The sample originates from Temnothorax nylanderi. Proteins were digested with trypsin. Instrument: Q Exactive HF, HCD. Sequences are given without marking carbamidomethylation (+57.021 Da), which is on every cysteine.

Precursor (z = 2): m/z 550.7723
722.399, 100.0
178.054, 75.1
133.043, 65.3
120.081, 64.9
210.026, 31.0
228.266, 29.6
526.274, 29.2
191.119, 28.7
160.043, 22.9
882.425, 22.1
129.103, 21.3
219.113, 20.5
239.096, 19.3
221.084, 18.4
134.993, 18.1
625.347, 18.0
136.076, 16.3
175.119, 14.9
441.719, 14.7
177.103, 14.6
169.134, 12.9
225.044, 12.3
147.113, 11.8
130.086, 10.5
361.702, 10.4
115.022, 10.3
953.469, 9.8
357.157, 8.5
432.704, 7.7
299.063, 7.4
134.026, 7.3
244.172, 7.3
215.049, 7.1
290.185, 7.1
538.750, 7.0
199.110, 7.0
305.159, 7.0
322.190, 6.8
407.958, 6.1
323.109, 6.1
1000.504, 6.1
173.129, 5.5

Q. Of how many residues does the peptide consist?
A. Peptide length = 9 residues.

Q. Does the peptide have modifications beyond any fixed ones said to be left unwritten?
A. The answer is no.

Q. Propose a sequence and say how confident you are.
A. FACPVGFFR, 99%

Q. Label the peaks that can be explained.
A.
120.08 imm. F
133.04 imm. C(cam)
175.12 y1
191.12 a2
219.11 b2
305.16 y2-NH3
322.19 y2
357.16 int. CPV
361.70 y6++
441.72 y7++
526.27 y4
625.35 y5
722.40 y6
882.43 y7
953.47 y8

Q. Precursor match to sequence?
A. Using the theoretical m/z of 550.7709, one obtains an error of +2.5 ppm.

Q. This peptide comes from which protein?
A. C-type lectin domain family 10 member A-like (LOC112463012, A0A6J1QVI8, Temnothorax curvispinosus), residues 45 to 53 (shared; other genes: 1).

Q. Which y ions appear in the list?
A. y1, y2, y4, y5, y6, y7 and y8.